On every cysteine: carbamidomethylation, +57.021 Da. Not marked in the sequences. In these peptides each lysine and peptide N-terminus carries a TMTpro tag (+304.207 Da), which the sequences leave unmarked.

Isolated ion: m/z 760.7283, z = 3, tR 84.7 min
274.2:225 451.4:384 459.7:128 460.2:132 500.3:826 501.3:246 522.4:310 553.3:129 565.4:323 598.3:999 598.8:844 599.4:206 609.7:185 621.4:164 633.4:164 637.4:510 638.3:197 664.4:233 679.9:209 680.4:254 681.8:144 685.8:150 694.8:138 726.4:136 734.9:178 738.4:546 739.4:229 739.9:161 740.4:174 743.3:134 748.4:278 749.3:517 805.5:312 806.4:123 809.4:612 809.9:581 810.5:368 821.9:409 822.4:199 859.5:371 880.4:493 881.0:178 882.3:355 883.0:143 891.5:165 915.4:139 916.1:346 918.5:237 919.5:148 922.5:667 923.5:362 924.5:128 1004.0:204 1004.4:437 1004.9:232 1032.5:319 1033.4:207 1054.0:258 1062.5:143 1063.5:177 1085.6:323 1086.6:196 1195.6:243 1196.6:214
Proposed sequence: AWADGLNYYLATHPEVR - very strong
Modified residues: only the fixed ones; Calculated mass: 2279.1660 Da; Precursor mass error: -1.3 ppm; Share of listed intensity explained: 50%; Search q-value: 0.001; Source protein: Penicillin amidase family protein (KY5_0496c, A0A291Q1Z8); Residues: 143-159; Residues the ladder does not order: A1-A3, P14-E15, V16-R17
Ion assignments:
y2: 274.2
y4: 500.3
y5: 637.4
y6: 738.4
y7: 809.4
y8: 922.5
y9: 1085.6
y11^2: 681.8
b3: 633.4
b4: 748.4
b5: 805.5
b6: 918.5
b7: 1032.5
b8: 1195.6
b8^2: 598.3
b9^2: 679.9
b12^2: 822.4
b13^2: 891.5
b15^2: 1004.4
y4 13C: 501.3
y5 13C: 638.3
y6 13C: 739.4
b5 13C: 806.4
b6 13C: 919.5
y8 13C: 923.5
b7 13C: 1033.4
y9 13C: 1086.6
b8 13C: 1196.6

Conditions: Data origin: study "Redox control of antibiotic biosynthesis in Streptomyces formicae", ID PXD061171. The sample is from Streptomyces formicae. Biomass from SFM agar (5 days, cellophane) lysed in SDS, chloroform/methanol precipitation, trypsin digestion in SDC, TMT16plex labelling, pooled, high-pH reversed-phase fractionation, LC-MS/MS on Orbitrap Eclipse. Recorded for this sample: material: whole-cell biomass; medium: SFM agar; time: 5 days growth. Proteolytic enzyme: trypsin. Instrument = Orbitrap Eclipse; fragmentation = CID. Fragments were measured at unit resolution, so match them within 0.5 m/z.